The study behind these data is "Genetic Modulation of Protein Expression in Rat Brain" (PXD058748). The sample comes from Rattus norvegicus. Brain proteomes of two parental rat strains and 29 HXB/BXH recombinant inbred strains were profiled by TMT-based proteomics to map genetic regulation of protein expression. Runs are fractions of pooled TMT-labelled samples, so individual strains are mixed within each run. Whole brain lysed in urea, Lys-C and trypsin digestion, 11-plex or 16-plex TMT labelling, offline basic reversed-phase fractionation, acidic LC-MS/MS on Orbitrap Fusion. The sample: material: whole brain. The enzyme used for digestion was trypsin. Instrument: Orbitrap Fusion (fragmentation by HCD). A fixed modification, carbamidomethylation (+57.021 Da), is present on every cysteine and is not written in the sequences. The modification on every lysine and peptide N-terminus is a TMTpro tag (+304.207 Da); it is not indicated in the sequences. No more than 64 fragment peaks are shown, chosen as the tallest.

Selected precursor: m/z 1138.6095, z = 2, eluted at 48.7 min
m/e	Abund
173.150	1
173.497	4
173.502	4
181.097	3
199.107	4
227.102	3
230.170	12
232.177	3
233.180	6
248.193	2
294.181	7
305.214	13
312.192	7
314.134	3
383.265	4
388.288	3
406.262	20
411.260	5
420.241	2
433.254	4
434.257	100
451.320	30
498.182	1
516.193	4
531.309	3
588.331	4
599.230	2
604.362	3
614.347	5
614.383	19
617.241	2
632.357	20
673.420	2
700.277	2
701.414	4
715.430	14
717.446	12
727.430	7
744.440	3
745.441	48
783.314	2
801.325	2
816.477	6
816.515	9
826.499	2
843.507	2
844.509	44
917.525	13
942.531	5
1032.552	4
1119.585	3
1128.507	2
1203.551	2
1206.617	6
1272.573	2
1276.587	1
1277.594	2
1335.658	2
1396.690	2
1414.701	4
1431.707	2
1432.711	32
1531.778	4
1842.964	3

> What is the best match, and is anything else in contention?
EPTLVPESSDTTTYK
Estimated probability: 0.99

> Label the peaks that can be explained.
181.097 int. PT-H2O; 199.107 int. PT; 227.102 int. PE; 294.181 int. PTL-H2O; 305.214 cleaved tag; 312.192 int. PTL; 314.134 int. PES; 406.262 a1; 411.260 int. PTLV; 434.257 b1; 451.320 y1; 516.193 int. PESSD; 531.309 b2; 604.362 a3; 614.347 b3-H2O; 614.383 y2; 617.241 int. PESSDT; 632.357 b3; 715.430 y3; 717.446 a4; 727.430 b4-H2O; 745.441 b4; 816.477 y4; 816.515 a5; 826.499 b5-H2O; 844.509 b5; 917.525 y5; 1032.552 y6; 1119.585 y7; 1206.617 y8; 1335.658 y9; 1414.701 y10-H2O; 1432.711 y10; 1531.778 y11; 1842.964 y14

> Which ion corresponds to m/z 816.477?
mz=816.477; ion=y4; description=the last 4 residues (TTYK), charge 1+